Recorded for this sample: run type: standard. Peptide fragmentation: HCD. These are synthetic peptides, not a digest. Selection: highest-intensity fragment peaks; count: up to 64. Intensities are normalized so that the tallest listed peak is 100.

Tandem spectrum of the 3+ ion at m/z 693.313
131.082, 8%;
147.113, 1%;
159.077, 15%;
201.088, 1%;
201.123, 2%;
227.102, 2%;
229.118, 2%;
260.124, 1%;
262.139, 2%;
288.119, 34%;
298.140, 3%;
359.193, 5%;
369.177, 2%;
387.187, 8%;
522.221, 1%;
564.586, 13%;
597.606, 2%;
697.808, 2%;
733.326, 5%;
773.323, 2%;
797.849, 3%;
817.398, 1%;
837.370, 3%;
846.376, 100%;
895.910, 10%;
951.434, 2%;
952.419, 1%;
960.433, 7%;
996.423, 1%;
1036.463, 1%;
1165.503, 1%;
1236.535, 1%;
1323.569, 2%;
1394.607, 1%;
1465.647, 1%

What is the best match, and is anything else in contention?
SAEVPEAASAEEQKEMEDK
Conf.: 99%

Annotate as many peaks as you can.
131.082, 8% a2;
147.113, 1% y1;
159.077, 15% b2;
201.088, 1% int. AE;
201.123, 2% int. EV-CO;
227.102, 2% int. PE;
229.118, 2% int. EV;
260.124, 1% a3;
262.139, 2% y2;
288.119, 34% b3;
298.140, 3% int. PEA;
359.193, 5% a4;
369.177, 2% b4-H2O;
387.187, 8% b4;
522.221, 1% y4;
564.586, 13% unknown;
597.606, 2% y16+++;
697.808, 2% y12++;
733.326, 5% y13++;
773.323, 2% unknown;
797.849, 3% y14++;
817.398, 1% unknown;
837.370, 3% y15-H2O++;
846.376, 100% y15++;
895.910, 10% y16++;
951.434, 2% y17-H2O++;
952.419, 1% unknown;
960.433, 7% y17++;
996.423, 1% unknown;
1036.463, 1% y8;
1165.503, 1% y9;
1236.535, 1% y10;
1323.569, 2% y11;
1394.607, 1% y12;
1465.647, 1% y13